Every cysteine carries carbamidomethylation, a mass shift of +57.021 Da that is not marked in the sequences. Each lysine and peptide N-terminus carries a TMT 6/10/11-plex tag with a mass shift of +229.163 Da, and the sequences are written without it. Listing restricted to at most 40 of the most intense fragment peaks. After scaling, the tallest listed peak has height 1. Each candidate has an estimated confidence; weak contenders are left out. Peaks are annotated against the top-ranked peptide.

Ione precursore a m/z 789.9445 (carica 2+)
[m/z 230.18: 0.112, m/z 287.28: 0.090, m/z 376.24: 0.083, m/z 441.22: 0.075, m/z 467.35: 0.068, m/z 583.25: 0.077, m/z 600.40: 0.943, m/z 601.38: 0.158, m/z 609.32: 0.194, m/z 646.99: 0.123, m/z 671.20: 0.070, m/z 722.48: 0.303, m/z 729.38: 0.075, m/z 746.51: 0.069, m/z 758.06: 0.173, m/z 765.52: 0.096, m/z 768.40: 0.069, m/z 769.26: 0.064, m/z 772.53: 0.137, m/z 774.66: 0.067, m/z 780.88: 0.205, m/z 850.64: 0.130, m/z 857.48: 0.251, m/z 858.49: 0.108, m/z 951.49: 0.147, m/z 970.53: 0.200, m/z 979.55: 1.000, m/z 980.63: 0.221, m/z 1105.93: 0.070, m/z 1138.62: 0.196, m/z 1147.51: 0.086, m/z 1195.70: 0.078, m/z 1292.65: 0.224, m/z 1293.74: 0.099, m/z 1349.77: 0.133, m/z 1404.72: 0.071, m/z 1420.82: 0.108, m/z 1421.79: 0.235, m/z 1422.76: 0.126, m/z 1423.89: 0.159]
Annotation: 600.40 -> y6, 729.38 -> y7, 857.48 -> y9, 970.53 -> y10, 1138.62 -> y12, 1195.70 -> y13, 1292.65 -> y14, 646.99 -> y14++, 287.28 -> b1, 441.22 -> b3, 609.32 -> b5, 722.48 -> b6, 850.64 -> b8, 979.55 -> b9, 1147.51 -> b11, 1404.72 -> b14, 583.25 -> y6-NH3, 768.40 -> y8-H2O, 765.52 -> a7, 780.88 -> precursor-H2O++, 601.38 -> y6 iso1, 858.49 -> y9 iso1, 980.63 -> b9 iso1, 1293.74 -> y14 iso1
Best candidate: GPGPALAGEPAGSLR
ID confidence: 0.99
Molecular formula: C66[13C]4H116N19[15N]O21
Calculated mass: 1577.8728 Da
Precursor mass error: +1.0 ppm
Intensity explained: 74%
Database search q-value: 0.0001
Protein: Phospholipid transfer protein C2CD2L (C2CD2L, O14523)
Residues: 47-61
Protein's organism: Homo sapiens
Neutral mass: 1577.874 Da

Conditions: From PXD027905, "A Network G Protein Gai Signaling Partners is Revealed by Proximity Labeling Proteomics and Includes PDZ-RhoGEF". Sample organism: Homo sapiens. The digest was prepared with trypsin. Instrument: Orbitrap Fusion, CID. Fragment masses are of low resolution, good to about 0.5 m/z.